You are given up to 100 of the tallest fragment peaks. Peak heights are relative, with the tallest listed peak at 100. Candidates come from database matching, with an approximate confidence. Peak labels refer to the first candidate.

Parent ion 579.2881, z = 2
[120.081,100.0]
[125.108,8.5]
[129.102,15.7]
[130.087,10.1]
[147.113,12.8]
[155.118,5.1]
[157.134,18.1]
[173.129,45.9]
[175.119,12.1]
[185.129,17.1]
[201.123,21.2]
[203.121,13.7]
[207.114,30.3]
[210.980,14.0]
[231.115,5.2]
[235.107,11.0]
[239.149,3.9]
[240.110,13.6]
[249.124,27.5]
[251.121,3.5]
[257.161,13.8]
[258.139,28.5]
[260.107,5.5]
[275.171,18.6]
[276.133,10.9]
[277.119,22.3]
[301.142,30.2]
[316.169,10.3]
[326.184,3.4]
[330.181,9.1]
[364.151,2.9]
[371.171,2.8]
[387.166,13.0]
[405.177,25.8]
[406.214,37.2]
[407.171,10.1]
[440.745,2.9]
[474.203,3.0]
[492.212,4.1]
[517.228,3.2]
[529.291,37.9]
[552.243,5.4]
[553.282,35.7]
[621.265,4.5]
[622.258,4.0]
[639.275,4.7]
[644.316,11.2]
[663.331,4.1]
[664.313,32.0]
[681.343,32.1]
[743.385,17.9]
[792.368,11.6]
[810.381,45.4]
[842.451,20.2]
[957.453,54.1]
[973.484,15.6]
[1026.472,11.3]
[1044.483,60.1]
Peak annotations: y1 147.113; y2 275.171; y3 406.214; y4 553.282; y5 681.343; y6 810.381; y7 957.453; y8 1044.483; b2 201.123; y1-H2O 129.102; y1-NH3 130.087; y2-H2O 257.161; y5-NH3 664.313; y6-H2O 792.368; y8-H2O 1026.472; b3-H2O 330.181; a2 173.129; int(SF-CO) 207.114; int(SF) 235.107; int(FE-CO) 249.124; int(MQ) 260.107; int(QF) 276.133; int(FE) 277.119; int(SFE) 364.151; int(FEQ-H2O) 387.166; int(FEQ) 405.177; int(SFEQ) 492.212; int(FEQF) 552.243; imm. F 120.081
Peptide call: LSFEQFMQK
Assignment confidence: 99%
Alternative assignments: none close
Modifications: none | Formula: C53H80N12O15S | Theoretical neutral mass: 1156.5587 Da | Precursor error: +2.6 ppm | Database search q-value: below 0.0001 | Species: Brucella abortus | Precursor neutral mass: 1156.562 Da | Order taken from the database: none

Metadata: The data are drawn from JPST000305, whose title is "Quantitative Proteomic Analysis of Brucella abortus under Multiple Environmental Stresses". The sample was sourced from Brucella abortus. Recorded for this sample: strain: 104-M; material: cells. The peptides result from digestion with trypsin. The data come from Q Exactive.